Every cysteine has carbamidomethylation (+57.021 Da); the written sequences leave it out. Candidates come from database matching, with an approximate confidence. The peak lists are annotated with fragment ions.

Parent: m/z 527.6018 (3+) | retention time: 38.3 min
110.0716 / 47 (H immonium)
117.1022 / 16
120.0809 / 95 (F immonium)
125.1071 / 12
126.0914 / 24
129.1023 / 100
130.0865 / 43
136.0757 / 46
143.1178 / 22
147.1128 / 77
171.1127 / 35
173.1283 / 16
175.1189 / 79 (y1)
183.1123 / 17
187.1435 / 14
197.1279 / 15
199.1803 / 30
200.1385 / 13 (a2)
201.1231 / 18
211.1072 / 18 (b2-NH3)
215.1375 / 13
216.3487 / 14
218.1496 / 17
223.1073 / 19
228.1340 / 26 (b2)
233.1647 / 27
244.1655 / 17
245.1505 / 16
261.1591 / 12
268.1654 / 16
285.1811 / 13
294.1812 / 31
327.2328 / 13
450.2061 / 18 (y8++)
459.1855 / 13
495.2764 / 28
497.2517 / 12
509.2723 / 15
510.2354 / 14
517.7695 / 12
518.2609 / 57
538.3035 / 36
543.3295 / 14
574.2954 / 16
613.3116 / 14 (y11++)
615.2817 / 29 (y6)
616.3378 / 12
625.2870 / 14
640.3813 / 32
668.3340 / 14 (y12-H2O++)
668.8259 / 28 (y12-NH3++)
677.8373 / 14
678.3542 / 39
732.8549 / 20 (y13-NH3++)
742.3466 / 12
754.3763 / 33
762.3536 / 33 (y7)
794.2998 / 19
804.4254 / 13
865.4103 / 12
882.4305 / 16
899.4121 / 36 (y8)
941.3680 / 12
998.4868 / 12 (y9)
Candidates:
1) VQQNIVHFGGNPDR | 99%
Mods: none
Elemental formula: C68H105N23O21
Calculated monoisotopic mass: 1579.7855 Da
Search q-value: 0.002
Protein's organism: Mus musculus

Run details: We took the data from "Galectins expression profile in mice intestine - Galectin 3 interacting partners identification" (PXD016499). The sample was prepared from Mus musculus. Conditions of this sample: strain: C57BL/6; material: jejunum enterocytes. The proteins had been digested by trypsin. Fragmentation by HCD.